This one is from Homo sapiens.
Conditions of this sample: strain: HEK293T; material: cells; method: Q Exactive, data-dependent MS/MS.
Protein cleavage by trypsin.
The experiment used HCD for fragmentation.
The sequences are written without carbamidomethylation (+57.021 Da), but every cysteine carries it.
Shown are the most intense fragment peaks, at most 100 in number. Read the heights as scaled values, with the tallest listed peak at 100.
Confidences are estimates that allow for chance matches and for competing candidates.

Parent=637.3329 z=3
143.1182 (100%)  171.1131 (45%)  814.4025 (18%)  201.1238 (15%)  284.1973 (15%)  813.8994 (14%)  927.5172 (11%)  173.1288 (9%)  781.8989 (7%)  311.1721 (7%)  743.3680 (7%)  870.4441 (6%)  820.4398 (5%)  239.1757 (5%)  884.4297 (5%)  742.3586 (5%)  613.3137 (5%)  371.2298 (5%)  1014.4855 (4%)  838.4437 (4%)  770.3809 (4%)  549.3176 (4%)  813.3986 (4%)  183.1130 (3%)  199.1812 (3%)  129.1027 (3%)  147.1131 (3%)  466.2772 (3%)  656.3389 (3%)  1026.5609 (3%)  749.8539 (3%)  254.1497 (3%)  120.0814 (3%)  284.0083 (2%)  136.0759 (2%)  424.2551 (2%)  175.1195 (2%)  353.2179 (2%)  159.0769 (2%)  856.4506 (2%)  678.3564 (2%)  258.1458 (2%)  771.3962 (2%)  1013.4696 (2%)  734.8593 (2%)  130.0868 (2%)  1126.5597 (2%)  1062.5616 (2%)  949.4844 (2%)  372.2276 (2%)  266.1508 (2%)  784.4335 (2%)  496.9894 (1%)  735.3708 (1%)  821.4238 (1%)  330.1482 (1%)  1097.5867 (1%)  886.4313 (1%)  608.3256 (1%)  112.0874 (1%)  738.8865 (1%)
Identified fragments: y1 147.11, y3 466.28, y4 613.31, y5 742.36, y6 813.40, y7 884.43, y8 1013.47, y9 1126.56, y12^2+ 734.86, y13^2+ 770.38, y14^2+ 813.90, y15^2+ 870.44, b2 171.11, b3 284.20, b4 371.23, b8 784.43, b10 1026.56, b11 1097.59, y1-H2O 129.10, y1-NH3 130.09, y4-CH4SO 549.32, y5-CH4SO 678.36, y9-CH4SO 1062.56, y14-CH4SO^2+ 781.90, y15-CH4SO^2+ 838.44, b4-H2O 353.22, b5-H2O 424.26, a2 143.12, int(SA) 159.08, int(IS-CO) 173.13, int(IS-H2O) 183.11, int(IS) 201.12, imm. R-NH3 112.09, imm. Y 136.08, y14^2+ 13C 814.40
Rank 1: GIISAADRLEAAEM[Oxidation]YRK
Confidence in the match: 99%
PTMs: oxidation on M14
Calculated mass: 1908.9727 Da
Mass error: +2.2 ppm
Bond coverage: 12 of 16
From protein: Uridine 5'-monophosphate synthase (UMPS, P11172)
Species: Homo sapiens
Precursor neutral mass: 1908.977 Da